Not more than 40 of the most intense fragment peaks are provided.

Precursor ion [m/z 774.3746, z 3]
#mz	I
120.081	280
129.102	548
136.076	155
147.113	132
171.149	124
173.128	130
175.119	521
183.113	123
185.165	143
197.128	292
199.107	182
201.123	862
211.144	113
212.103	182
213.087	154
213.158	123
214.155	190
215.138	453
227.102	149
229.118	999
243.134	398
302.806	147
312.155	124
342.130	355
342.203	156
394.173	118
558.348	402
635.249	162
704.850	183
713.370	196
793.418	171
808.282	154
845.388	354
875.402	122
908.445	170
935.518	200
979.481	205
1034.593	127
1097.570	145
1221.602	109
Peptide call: VEIETPEDYMGDVIGDLNRR
Confidence in the match: fairly confident
Molecular formula: C98H157N27O36S
Calculated monoisotopic mass: 2320.1005 Da
Error: +0.6 ppm
Bonds covered: 6 of 19
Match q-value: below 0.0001
Source protein: Elongation factor G (fusA, B4EYV7)
Position in protein: 618-637
Neutral mass: 2320.102 Da
Stretches of unproven order: V1-E2, E4-T5, P6-D8, Y9-D16, L17-R19
Interpreted peaks:
136.076: Y immonium
175.119: y(1)
201.123: a(2)
229.118: b(2)
342.130: PED internal
342.203: b(3)
558.348: y(4)
704.850: y(12) 2+
713.370: y(6)-NH3
875.402: y(15) 2+
1097.570: y(10)-NH3

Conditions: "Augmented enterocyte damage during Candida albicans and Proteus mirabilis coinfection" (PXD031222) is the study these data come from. Organisms in this study: Candida albicans and Proteus mirabilis HI4320. Sample details: strain: HI4320; medium: KBM cell culture medium; treatment: none (unconditioned medium); time: 5 h. Protein cleavage by trypsin. Analysis was carried out on Q Exactive HF.